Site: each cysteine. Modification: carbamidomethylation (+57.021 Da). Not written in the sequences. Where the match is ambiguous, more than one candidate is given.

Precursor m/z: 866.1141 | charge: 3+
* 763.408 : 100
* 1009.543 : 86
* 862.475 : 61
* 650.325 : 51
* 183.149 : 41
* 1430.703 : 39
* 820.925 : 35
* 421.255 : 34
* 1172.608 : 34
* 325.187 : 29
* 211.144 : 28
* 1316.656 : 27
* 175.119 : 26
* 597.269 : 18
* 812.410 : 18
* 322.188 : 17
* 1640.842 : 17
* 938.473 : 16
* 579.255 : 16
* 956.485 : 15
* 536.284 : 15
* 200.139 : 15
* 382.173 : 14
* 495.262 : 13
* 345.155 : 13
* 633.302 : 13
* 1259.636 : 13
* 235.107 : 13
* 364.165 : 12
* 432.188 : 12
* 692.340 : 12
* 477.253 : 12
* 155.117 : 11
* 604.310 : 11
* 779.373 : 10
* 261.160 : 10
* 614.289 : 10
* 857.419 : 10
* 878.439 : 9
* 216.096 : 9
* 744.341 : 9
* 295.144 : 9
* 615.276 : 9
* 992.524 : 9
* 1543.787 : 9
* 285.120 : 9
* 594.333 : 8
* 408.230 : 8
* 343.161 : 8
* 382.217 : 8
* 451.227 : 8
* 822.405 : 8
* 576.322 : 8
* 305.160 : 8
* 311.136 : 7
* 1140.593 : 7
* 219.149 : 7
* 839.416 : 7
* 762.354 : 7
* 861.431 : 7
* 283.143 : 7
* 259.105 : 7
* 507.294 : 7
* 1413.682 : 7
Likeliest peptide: FSQSFFLVPLNGSYFVLNDVFR (confidence 0.99)
Modified residues: none
Calculated mass: 2595.3162 Da
Intensity explained: 84%
Cleavages seen: 18 of 21
Protein: At1g13730 (At1g13730, Q9LMX6)
Marked peaks:
mz,ion
175.119,y1
183.149,PL-CO internal
211.144,PL internal
216.096,SQ internal
235.107,b2
259.105,NGS internal
261.160,FL internal
283.143,YF-CO internal
295.144,FF internal
305.160,y2-NH3
311.136,YF internal
322.188,y2
325.187,PLN internal
343.161,LND internal
345.155,b3-H2O
364.165,SFF-H2O internal
382.173,SFF internal
408.230,FFL internal
421.255,y3
432.188,b4-H2O
495.262,SFFL internal
507.294,FFLV internal
536.284,y4
579.255,b5-H2O
597.269,b5
633.302,y5-NH3
650.325,y5
744.341,b6
763.408,y6
812.410,y14-NH3++
820.925,y14++
839.416,b7-H2O
857.419,b7
862.475,y7
938.473,b8-H2O
956.485,b8
992.524,y8-NH3
1009.543,y8
1172.608,y9
1259.636,y10
1316.656,y11
1413.682,y12-NH3
1430.703,y12
1543.787,y13
1640.842,y14

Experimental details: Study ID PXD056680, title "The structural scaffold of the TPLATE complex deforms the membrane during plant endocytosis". The origin of the sample is Arabidopsis thaliana. Digestion enzyme: trypsin.